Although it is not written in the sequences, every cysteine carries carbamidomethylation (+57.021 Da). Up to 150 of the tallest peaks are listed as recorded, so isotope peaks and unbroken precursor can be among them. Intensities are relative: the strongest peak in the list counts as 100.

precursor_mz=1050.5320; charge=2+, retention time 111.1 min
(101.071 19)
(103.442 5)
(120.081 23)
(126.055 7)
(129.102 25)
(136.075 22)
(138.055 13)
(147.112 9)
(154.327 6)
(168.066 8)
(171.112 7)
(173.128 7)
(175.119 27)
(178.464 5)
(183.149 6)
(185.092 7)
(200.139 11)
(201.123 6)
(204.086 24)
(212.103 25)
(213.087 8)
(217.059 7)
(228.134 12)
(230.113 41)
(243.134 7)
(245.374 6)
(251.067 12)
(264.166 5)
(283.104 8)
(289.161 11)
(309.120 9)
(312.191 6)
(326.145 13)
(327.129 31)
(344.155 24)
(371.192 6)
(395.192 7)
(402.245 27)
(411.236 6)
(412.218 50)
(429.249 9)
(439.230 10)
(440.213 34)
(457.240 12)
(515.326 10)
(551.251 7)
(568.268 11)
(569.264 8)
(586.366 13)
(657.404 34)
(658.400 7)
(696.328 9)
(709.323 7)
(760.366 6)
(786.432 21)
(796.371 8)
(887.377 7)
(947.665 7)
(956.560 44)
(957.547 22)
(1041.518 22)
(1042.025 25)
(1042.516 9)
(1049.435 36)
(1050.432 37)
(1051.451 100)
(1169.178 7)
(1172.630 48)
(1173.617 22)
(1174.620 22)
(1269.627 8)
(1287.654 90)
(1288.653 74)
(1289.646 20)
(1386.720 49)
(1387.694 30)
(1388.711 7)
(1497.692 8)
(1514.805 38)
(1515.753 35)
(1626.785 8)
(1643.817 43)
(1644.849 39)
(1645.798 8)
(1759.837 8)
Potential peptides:
#1 QTNIEQVDSEGLEAAILNR (confidence 99%)
Theoretical neutral mass: 2099.0495 Da; Error: -0.0 ppm; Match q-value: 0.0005; Organism: Chlorella vulgaris
Ions assigned: 101.071 = a1; 171.112 = internal GL; 175.119 = y1; 200.139 = internal NI-CO; 212.103 = b2-H2O; 213.087 = b2-NH3; 228.134 = internal NI; 230.113 = b2; 243.134 = internal IE; 289.161 = y2; 326.145 = b3-H2O; 327.129 = b3-NH3; 344.155 = b3; 371.192 = internal IEQ; 402.245 = y3; 439.230 = b4-H2O; 440.213 = b4-NH3; 457.240 = b4; 515.326 = y4; 568.268 = b5-H2O; 586.366 = y5; 657.404 = y6; 696.328 = b6-H2O; 956.560 = y9; 1041.518 = precursor-H2O²⁺; 1042.025 = precursor-H2O²⁺ 13C; 1172.630 = y11; 1269.627 = y12-H2O; 1287.654 = y12; 1288.653 = y12 13C; 1289.646 = y12 13C2; 1386.720 = y13; 1626.785 = y15-NH3; 1643.817 = y15

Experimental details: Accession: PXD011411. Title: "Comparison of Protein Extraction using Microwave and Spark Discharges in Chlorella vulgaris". The biological source of the sample is Chlorella vulgaris. Experimental condition: material: whole cells; treatment: spark discharge; extract: pellet; time: directly processed. Digested with trypsin. Fragmentation was carried out by HCD, with Q Exactive as the instrument.